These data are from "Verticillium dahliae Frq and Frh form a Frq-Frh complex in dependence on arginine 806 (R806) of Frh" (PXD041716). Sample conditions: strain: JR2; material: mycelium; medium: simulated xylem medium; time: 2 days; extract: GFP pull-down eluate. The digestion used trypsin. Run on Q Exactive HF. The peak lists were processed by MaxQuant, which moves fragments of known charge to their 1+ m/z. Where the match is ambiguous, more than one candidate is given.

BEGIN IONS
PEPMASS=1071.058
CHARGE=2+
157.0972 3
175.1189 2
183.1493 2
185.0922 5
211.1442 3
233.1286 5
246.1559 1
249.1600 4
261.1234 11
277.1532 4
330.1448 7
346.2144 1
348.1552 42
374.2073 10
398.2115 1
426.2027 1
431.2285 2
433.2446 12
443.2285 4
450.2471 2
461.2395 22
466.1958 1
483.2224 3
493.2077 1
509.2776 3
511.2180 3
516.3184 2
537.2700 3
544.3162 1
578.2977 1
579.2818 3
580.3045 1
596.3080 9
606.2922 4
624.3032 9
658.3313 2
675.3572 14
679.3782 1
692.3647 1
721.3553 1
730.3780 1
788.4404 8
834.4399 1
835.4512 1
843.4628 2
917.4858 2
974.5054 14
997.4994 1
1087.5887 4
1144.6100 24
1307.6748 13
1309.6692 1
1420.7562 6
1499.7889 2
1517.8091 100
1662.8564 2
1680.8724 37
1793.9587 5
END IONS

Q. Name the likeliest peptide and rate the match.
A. SPYIYPLYGLGELPQGFAR (confidence 0.99)

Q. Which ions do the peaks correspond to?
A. {"a2+": 157.0972, "y1+": 175.1189, "internal PL-CO": 183.1493, "b2+": 185.0922, "internal PL": 211.1442, "internal PY-CO": 233.1286, "y2+": 246.1559, "internal YI-CO": 249.1600, "internal PY": 261.1234, "internal YI": 277.1532, "b3-H2O+": 330.1448, "b3+": 348.1552, "internal PYI": 374.2073, "internal PLYG": 431.2285, "a4+": 433.2446, "b4-H2O+": 443.2285, "y4+": 450.2471, "b4+": 461.2395, "internal PYIY": 537.2700, "internal PLYGL": 544.3162, "a5+": 596.3080, "b5-H2O+": 606.2922, "b5+": 624.3032, "y6-NH3+": 658.3313, "y6+": 675.3572, "b6+": 721.3553, "y7+": 788.4404, "b7+": 834.4399, "y8+": 917.4858, "y9+": 974.5054, "b8+": 997.4994, "y10+": 1087.5887, "y11+": 1144.6100, "y12+": 1307.6748, "y13+": 1420.7562, "y14-H2O+": 1499.7889, "y14+": 1517.8091, "y15-H2O+": 1662.8564, "y15+": 1680.8724, "y16+": 1793.9587}

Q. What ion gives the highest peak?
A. The peak at m/z 1517.8091 is the ion y14+, which here means the last 14 residues (PLYGLGELPQGFAR), charge 1+.

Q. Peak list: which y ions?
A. y1, y2, y4, y6, y7, y8, y9, y10, y11, y12, y13, y14, y15 and y16.

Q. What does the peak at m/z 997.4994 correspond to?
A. The ion b8+ accounts for m/z 997.4994: the first 8 residues (SPYIYPLY), charge 1+.